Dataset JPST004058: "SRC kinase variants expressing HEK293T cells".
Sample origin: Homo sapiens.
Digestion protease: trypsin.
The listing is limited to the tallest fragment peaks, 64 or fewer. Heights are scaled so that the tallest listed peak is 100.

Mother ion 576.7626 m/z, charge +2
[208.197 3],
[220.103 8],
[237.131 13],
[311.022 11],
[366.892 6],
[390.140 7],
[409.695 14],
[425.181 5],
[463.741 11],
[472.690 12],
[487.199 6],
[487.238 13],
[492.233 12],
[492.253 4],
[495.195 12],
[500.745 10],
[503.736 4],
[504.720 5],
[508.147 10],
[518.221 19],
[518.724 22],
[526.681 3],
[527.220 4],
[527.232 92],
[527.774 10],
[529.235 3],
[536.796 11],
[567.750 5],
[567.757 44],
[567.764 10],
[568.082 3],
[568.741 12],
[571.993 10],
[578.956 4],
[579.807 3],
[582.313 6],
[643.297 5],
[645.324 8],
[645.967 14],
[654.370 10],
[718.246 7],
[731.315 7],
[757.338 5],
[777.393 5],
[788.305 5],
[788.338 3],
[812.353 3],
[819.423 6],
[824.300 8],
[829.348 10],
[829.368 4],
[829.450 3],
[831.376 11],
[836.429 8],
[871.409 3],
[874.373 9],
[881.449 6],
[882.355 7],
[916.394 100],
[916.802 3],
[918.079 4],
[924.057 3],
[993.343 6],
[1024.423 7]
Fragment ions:
237.131 b2
390.140 y2
487.199 y3
495.195 b8-NH3++
518.221 y8-H2O++
518.724 y8-NH3++
527.232 y8++
527.774 p-H3PO4++
567.757 p-H2O++
643.297 y4
829.368 y6
916.394 y7
Suggested sequence: VHSGERPY(+79.97)K 99%
PTMs: phosphorylation on Y8 | Molecular formula: C47H74N15O17P | Calculated mass: 1151.5125 Da | Matched intensity: 48% | Backbone bonds with an ion: 6 of 8 | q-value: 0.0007 | Measured neutral mass: 1151.511 Da